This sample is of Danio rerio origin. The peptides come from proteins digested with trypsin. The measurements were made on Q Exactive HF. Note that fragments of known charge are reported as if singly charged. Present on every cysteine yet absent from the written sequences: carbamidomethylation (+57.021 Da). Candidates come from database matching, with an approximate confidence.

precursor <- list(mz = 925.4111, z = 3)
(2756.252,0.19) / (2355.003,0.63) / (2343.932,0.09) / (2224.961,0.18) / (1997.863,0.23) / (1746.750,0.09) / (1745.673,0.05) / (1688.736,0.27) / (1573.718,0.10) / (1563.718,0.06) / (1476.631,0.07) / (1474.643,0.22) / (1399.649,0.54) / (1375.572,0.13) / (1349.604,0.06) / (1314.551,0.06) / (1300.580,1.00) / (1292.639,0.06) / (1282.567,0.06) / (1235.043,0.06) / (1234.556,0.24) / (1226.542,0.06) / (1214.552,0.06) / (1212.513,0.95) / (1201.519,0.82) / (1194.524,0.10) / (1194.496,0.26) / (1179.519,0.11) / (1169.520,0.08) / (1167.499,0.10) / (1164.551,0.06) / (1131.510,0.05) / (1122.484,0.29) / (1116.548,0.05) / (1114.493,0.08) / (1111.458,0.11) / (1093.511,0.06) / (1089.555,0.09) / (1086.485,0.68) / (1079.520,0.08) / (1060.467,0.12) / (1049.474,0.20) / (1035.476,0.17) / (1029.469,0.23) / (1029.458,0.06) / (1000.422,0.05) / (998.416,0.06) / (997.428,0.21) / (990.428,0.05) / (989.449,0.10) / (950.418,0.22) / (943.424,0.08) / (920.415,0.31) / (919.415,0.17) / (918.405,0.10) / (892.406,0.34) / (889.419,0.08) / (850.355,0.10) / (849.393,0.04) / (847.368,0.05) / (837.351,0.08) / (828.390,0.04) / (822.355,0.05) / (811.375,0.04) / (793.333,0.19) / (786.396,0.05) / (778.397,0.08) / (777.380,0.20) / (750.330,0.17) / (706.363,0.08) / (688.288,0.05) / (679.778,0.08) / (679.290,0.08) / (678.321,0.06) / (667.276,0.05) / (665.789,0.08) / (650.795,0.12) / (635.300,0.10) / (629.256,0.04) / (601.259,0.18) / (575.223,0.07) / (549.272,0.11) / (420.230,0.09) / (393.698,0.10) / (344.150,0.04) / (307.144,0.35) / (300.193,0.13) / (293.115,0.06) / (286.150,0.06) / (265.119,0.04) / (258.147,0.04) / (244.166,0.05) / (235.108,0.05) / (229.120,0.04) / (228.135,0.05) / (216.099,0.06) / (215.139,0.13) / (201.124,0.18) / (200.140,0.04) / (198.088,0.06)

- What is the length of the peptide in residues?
  A total of 23 residues.

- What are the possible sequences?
  ERCEAFGFNTYVVDGHDVEELCK
Estimated probability: 0.99
Lower-ranked matches: n/a

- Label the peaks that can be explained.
  int(NT-H2O) (198.088) | int(VE-CO) (201.124) | int(NT) (216.099) | int(VE) (229.120) | int(TY) (265.119) | b2 (286.150) | y2 (307.144) | y3 (420.230) | y4 (549.272) | b4 (575.223) | y10++ (601.259) | y11++ (650.795) | y5 (678.321) | b11-H2O++ (679.290) | b11-NH3++ (679.778) | b11++ (688.288) | y6 (777.380) | b6 (793.333) | a7 (822.355) | b7 (850.355) | y15++ (889.419) | y7 (892.406) | precursor-H2O+++ (919.415) | b17-H2O++ (990.428) | b8 (997.428) | y8 (1029.469) | y9 (1086.485) | b9 (1111.458) | b10-H2O (1194.496) | y10 (1201.519) | b10 (1212.513) | b21++ (1234.556) | y11-H2O (1282.567) | y11 (1300.580) | b22++ (1314.551) | b11 (1375.572) | y12 (1399.649) | b12 (1474.643) | b13 (1573.718) | b14 (1688.736) | b17 (1997.863) | b20 (2355.003)

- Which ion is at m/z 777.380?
  The annotation at m/z 777.380 is y6, which stands for the last 6 residues (VEELCK), charge 1+.

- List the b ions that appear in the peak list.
  b2, b4, b6, b7, b8, b9, b10, b11, b12, b13, b14, b17, b20, b21 and b22.